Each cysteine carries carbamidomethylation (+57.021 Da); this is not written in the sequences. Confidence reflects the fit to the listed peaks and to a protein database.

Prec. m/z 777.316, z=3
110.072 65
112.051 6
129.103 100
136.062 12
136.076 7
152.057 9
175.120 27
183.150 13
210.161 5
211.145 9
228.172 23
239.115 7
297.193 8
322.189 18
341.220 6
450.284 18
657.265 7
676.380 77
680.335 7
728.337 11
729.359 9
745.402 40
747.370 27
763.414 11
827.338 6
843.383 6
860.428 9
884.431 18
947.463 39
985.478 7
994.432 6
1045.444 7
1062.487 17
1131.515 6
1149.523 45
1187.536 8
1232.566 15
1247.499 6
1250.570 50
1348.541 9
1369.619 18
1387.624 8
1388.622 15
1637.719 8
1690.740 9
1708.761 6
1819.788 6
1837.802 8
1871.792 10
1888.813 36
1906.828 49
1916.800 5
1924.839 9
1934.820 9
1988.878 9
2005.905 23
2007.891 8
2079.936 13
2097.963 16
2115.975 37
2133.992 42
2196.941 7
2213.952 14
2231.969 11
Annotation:
y1+ 175.120
y2+ 322.189
y3+ 450.284
y5+ 676.380
y6+ 843.383
y8+ 1045.444
y10+ 1247.499
y11+ 1348.541
b2+ 228.172
y6-H3PO4+ 745.402
y7-H3PO4+ 860.428
y8-H3PO4+ 947.463
y9-H3PO4+ 1062.487
y10-H3PO4+ 1149.523
y11-H3PO4+ 1250.570
y12-H3PO4+ 1387.624
y14-H3PO4+ 1637.719
y15-H3PO4+ 1708.761
y16-H3PO4+ 1837.802
b2-H2O+ 210.161
b2-NH3+ 211.145
b3-H3PO4+ 297.193
b7-H3PO4+ 747.370
b7-H2O+ 827.338
b8-H3PO4+ 884.431
b9-H3PO4+ 985.478
b11-H3PO4+ 1187.536
internal-HT 239.115
immonium H 110.072
immonium Y 136.076
Peptide: KVS(ph)EASYHTSDSDS(ph)PEKFR (probable); else KVSEAS(ph)YHTSDSDS(ph)PEKFR (outside chance)
Mods: phosphorylation on S3 and phosphorylation on S14
Formula: C92H142N26O41P2
Calculated monoisotopic mass: 2328.9301 Da
Bond coverage: 9 of 18
Protein: START domain-containing protein (A0A913YAM3)
Location: 253-271
Neutral mass: 2328.926 Da
Order not fixed by the main ion series: K1-V2, S3-H8, S10-D11, S12-D13, P15-E16

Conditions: The sample originates from Exaiptasia diaphana. Sample details: material: whole anemones; extract: TiO2 phosphopeptide enrichment after high pH fractionation. Digestion was done with trypsin. Where isotope peaks gave a fragment's charge, it was converted to its singly charged m/z.